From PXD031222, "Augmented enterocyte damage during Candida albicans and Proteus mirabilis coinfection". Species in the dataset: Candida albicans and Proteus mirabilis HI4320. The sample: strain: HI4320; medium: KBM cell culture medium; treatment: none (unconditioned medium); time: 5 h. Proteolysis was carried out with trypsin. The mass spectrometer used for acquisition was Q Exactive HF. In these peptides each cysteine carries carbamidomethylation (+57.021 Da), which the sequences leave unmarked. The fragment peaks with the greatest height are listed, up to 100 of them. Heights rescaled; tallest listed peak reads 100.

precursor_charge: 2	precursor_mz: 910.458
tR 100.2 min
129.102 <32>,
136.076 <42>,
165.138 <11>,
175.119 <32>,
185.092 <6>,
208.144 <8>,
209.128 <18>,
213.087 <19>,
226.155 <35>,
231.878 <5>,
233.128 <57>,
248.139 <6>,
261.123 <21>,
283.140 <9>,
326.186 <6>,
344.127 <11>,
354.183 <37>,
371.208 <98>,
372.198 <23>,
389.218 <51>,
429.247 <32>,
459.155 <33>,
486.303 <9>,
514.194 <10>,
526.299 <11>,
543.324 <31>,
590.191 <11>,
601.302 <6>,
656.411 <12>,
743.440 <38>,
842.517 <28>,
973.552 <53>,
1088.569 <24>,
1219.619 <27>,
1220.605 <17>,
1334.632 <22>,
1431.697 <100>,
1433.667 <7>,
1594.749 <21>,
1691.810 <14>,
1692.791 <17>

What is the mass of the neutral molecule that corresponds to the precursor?
1818.901 Da, obtained as 2 × (m/z − 1.00728).

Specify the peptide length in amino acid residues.
Number of residues: 16.

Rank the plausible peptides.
{"KPYPDMDMVSIGPTIR": "99%"}

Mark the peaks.
136.076 → immonium Y
175.119 → y1
185.092 → internal PD-28
208.144 → b2-18
209.128 → b2-17
213.087 → internal PD
226.155 → b2
233.128 → internal PY-28
261.123 → internal PY
344.127 → internal PDM
371.208 → b3-18
389.218 → b3
459.155 → internal PDMD
486.303 → y4
526.299 → y5-17
543.324 → y5
590.191 → internal PDMDM
601.302 → b5
656.411 → y6
743.440 → y7
842.517 → y8
973.552 → y9
1088.569 → y10
1219.619 → y11
1431.697 → y13
1594.749 → y14
1691.810 → y15

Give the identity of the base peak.
You are looking at y13 at m/z 1431.697, which corresponds to the last 13 residues (PDMDMVSIGPTIR), charge 1+.